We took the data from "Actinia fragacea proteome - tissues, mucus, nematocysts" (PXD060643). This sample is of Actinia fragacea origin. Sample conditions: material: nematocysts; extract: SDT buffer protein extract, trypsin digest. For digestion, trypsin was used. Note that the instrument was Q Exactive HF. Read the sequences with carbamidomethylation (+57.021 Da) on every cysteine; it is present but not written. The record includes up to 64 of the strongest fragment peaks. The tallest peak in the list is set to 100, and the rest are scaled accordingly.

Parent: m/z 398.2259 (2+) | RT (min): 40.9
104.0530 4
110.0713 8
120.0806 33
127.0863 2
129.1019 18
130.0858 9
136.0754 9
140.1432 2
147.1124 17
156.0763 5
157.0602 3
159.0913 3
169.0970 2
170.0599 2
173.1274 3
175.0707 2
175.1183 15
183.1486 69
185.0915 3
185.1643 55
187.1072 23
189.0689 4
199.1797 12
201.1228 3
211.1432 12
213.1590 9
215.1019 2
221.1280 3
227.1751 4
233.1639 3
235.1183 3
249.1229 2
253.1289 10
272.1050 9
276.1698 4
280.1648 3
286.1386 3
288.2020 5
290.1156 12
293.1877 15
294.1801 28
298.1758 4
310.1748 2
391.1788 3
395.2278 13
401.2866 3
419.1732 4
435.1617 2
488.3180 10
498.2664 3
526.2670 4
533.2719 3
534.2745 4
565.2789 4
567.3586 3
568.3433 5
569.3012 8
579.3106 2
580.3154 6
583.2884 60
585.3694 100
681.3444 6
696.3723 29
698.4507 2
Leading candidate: VLGMTFK (almost certain, 99%)
Mods: none
Precursor error: +1.5 ppm
Intensity explained: 43%
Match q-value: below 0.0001
Protein: Bifunctional purine biosynthesis protein ATIC (LOC116304669, A0A6P8ITK9)
Precursor neutral mass: 794.437 Da
Stretches of unproven order: none
Fragment annotation:
147.1124 y1
294.1801 y2
395.2278 y3
526.2670 y4
583.2884 y5
696.3723 y6
213.1590 b2
129.1019 y1-H2O
130.0858 y1-NH3
276.1698 y2-H2O
565.2789 y5-H2O
185.1643 a2
272.1050 int. GMT-H2O
290.1156 int. GMT
104.0530 M immonium
120.0806 F immonium